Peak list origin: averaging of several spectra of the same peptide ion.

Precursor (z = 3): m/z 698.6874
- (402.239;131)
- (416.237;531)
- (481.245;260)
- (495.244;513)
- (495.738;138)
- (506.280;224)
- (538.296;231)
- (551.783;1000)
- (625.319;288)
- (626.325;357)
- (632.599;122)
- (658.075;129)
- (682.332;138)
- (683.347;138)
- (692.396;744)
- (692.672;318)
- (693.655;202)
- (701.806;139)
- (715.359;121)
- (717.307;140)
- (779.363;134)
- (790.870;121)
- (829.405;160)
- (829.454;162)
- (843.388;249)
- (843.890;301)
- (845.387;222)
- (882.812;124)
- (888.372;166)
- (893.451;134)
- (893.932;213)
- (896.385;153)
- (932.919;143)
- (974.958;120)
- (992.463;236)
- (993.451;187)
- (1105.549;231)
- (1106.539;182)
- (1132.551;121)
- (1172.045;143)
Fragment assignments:
- 495.244: b8++
- 495.738: b8++ M+1
- 551.783: b9++
- 625.319: b10++
- 682.332: y6
- 692.396: b6
- 692.672: parent-H2O+++
- 701.806: y11++
- 829.454: b7
- 843.388: b14++
- 843.890: b14++ M+1
- 845.387: y7
- 992.463: y8
- 993.451: y8 M+1
- 1105.549: y9
- 1106.539: y9 M+1
Top hit: RPVPLEHC[Carbamidomethyl]LFYSGEVYK
Reliability: very high
Modifications: carbamidomethylation on C8; Molecular formula: C97H144N24O26S; Monoisotopic mass: 2093.0404 Da; Bond coverage: 7 of 16

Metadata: In terms of species, the sample is from Zea mays. Precursor fragmentation: CID.